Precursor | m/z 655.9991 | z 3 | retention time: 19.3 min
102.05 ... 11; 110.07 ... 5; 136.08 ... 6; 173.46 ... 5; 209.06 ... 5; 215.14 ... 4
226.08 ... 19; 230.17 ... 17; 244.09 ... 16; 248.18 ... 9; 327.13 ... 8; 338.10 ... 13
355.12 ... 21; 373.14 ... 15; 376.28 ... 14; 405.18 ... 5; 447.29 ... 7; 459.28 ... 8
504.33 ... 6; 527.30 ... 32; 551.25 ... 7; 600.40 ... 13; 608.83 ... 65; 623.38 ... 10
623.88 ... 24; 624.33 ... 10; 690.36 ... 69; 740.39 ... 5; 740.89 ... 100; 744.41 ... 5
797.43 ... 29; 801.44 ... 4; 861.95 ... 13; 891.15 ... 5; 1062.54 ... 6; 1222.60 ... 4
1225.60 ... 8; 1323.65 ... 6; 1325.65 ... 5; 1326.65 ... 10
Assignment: ENELTYYC[+57.0215]C[+57.0215]K[+229.1629]K[+229.1629] (0.99)
Molecular formula: C80[13C]8H138N18[15N]2O26S2 | Monoisotopic mass: 1964.9742 Da | Precursor error: +0.7 ppm | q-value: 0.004 | Measured neutral mass: 1964.975 Da | Order not shown by the fragments: E1-N2, C9-K10
What each peak is:
| m/z | ion |
|---|---|
| 102.05 | a1 |
| 136.08 | immonium Y |
| 215.14 | int. LT |
| 226.08 | b2-H2O |
| 230.17 | whole tag |
| 244.09 | b2 |
| 355.12 | b3-H2O |
| 373.14 | b3 |
| 376.28 | y1 |
| 447.29 | y3++ |
| 527.30 | y4++ |
| 608.83 | y5++ |
| 690.36 | y6++ |
| 740.89 | y7++ |
| 797.43 | y8++ |
| 861.95 | y9++ |

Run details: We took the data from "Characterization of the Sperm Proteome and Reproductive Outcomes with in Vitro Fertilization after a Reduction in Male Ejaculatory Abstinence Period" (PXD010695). Organism: Homo sapiens. Sample details: material: sperm from semen; clinical group: normal. Enzyme: trypsin. Data were collected with HCD fragmentation on Orbitrap Fusion.